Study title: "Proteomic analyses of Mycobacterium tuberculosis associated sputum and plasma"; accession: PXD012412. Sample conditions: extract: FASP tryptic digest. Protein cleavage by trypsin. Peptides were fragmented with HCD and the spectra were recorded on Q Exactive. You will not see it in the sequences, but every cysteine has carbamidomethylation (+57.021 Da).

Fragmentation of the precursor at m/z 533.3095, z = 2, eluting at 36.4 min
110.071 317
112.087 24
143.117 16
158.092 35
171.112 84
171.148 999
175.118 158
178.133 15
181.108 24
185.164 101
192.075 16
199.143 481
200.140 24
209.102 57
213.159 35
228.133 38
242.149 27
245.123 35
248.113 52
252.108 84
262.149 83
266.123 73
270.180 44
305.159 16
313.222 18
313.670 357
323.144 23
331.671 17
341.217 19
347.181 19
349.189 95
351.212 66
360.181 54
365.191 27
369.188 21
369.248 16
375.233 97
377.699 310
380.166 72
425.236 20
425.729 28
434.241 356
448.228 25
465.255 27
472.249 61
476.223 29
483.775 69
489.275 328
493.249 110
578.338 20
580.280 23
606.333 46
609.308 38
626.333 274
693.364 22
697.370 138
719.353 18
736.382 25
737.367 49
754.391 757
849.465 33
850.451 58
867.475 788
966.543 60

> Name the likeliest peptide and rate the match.
VVLGAHNLSR - very strong

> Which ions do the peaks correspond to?
110.071	immonium H
112.087	immonium R-NH3
143.117	int LG-CO
158.092	y1-NH3
171.112	int LG
171.148	a2
175.118	y1
181.108	int AH-CO
185.164	int VL-CO
199.143	b2
200.140	int NL-CO
209.102	int AH
213.159	int VL
228.133	int NL
242.149	int LGA
245.123	y2-NH3
252.108	int HN
262.149	y2
266.123	int GAH
270.180	int VLG
305.159	y5-NH3++
313.670	y5++
323.144	int AHN
341.217	int VLGA
349.189	y6++
365.191	int HNL
369.188	y7-NH3++
369.248	b4
375.233	y3
377.699	y7++
380.166	int GAHN
425.236	y8-H2O++
425.729	y8-NH3++
434.241	y8++
472.249	y4-NH3
483.775	y9++
489.275	y4
609.308	y5-NH3
626.333	y5
697.370	y6
736.382	y7-H2O
737.367	y7-NH3
754.391	y7
849.465	y8-H2O
850.451	y8-NH3
867.475	y8
966.543	y9

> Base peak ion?
It is a2 at m/z 171.148: the first 2 residues (VV), charge 1+, minus CO.

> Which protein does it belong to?
Neutrophil elastase (ELANE, P08246, Homo sapiens), residues 82 to 91.

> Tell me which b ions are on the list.
b2 and b4.

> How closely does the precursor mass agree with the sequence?
Theoretical m/z = 533.3118, thus error = -4.3 ppm.